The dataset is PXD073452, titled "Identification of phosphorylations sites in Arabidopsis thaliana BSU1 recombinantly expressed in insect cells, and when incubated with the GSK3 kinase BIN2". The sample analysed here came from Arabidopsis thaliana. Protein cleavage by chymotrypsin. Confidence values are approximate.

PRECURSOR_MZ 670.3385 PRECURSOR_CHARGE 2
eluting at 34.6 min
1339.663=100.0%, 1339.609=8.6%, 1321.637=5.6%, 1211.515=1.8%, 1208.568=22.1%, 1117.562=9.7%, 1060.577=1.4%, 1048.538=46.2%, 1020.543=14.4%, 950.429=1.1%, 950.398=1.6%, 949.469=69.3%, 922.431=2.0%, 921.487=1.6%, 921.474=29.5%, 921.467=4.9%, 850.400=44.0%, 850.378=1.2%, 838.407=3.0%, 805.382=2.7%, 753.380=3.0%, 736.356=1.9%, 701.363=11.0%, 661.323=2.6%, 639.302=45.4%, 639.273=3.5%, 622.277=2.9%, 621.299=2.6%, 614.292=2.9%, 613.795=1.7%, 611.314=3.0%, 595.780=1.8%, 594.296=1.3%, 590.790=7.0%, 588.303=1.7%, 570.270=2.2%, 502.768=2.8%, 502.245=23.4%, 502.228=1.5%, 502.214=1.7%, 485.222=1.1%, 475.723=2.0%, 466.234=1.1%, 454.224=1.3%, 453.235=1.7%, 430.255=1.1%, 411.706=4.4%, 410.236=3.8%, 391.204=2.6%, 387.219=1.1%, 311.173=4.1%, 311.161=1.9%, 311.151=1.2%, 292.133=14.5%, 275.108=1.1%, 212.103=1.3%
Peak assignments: 292.133 is y2, 391.204 is y3, 701.363 is y6, 387.219 is b3, 502.245 is b4, 639.302 is b5, 736.356 is b6, 850.400 is b7, 949.469 is b8, 1048.538 is b9, 1208.568 is b10, 485.222 is b4-17, 621.299 is b5-18, 622.277 is b5-17, 311.151 is b5-18^2, 466.234 is b8-18^2, 595.780 is b10-18^2, 611.314 is a5, 921.474 is a8, 1020.543 is a9, 1339.663 is parent, 212.103 is int. PN, 311.173 is int. PNV, 570.270 is int. PNVVC[Carbamidomethyl]
Ranked matches: {"RVMDHPNVVC[Carbamidomethyl]L": "99%"}
Modified residues: carbamidomethylation on C10
Formula: C56H94N18O16S2
Monoisotopic mass: 1338.6537 Da
Mass error: +6.6 ppm
Bond coverage: 8 of 10
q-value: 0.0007
Precursor neutral mass: 1338.662 Da
Peptide ends: one end was not made by the enzyme